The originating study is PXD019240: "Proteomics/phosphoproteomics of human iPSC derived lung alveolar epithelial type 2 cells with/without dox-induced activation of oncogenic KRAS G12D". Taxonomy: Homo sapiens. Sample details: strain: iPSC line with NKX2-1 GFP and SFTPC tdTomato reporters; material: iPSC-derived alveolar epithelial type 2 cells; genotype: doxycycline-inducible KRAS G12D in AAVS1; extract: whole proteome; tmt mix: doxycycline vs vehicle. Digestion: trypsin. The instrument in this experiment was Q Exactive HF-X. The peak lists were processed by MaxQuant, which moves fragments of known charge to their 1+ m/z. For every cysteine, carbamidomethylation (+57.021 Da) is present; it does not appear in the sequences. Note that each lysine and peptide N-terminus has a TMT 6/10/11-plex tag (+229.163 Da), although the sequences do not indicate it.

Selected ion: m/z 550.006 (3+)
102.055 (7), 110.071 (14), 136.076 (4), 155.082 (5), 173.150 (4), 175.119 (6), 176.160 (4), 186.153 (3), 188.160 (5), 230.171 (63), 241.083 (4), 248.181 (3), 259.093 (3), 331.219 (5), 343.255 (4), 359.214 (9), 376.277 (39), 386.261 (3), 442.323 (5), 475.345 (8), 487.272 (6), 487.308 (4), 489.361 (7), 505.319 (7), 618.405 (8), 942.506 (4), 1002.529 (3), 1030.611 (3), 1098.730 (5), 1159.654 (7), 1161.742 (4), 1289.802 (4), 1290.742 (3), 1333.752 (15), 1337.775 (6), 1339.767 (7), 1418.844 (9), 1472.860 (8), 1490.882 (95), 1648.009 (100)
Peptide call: EQWKELK
Estimated confidence: 0.99
Theoretical neutral mass: 1646.9964 Da | Matched intensity: 52% | Backbone bonds with an ion: 5 of 6 | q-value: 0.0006 | From protein: Outer kinetochore KNL1 complex subunit ZWINT (ZWINT, O95229) | Position in protein: 94-100 | Species: Homo sapiens | Observed mass: 1646.996 Da | Order taken from the database: W3-K4
Assigned peaks:
102.055 7 Imm-E
110.071 14 ?
136.076 4 ?
155.082 5 ?
173.150 4 ?
175.119 6 ?
176.160 4 ?
186.153 3 ?
188.160 5 ?
230.171 63 cleaved tag
241.083 4 ?
248.181 3 ?
259.093 3 ?
331.219 5 a1
343.255 4 ?
359.214 9 b1
376.277 39 y1
386.261 3 ?
442.323 5 ?
475.345 8 ?
487.272 6 b2
487.308 4 ?
489.361 7 y2
505.319 7 ?
618.405 8 y3
942.506 4 ?
1002.529 3 ?
1030.611 3 b4
1098.730 5 ?
1159.654 7 b5
1161.742 4 y5
1289.802 4 y6
1290.742 3 ?
1333.752 15 ?
1337.775 6 ?
1339.767 7 ?
1418.844 9 ?
1472.860 8 ?
1490.882 95 ?
1648.009 100 p